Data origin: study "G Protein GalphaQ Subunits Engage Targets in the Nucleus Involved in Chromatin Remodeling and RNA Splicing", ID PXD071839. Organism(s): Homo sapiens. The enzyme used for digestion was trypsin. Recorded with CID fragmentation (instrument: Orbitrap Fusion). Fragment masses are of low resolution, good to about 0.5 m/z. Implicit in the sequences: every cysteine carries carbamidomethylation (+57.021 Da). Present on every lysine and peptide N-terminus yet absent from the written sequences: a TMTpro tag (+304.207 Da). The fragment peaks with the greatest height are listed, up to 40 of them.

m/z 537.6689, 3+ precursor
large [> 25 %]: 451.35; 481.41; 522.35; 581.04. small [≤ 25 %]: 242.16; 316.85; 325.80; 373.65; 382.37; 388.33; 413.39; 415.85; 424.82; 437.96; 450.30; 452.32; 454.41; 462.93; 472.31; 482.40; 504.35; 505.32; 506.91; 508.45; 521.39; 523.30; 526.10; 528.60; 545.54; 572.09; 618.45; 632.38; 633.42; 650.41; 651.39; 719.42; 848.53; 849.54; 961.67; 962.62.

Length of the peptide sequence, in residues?
9 residues long.

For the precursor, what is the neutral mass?
1609.985 Da, obtained as 3 × (m/z − 1.00728).

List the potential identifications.
TVLTELQAK
Est. probability: 0.99

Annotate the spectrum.
y3++ 325.80, y4++ 382.37, b5-H2O++ 415.85, b5++ 424.82, y1 451.35, y1 iso1 452.32, b6++ 481.41, y2 522.35, y2 iso1 523.30, b7++ 545.54, b8++ 581.04, b3 618.45, y3-NH3 633.42, y3 650.41, y3 iso1 651.39, b4 719.42, b5 848.53, b5 iso1 849.54, b6 961.67, b6 iso1 962.62

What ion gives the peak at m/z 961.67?
m/z 961.67 is identified as b6, representing the first 6 residues (TVLTEL), charge 1+.

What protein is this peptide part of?
Activating transcription factor 7-interacting protein 1 (ATF7IP, Q6VMQ6), residues 637 to 645.

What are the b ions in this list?
b3, b4, b5, b6, b7 and b8.

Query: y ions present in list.
y1, y2, y3 and y4.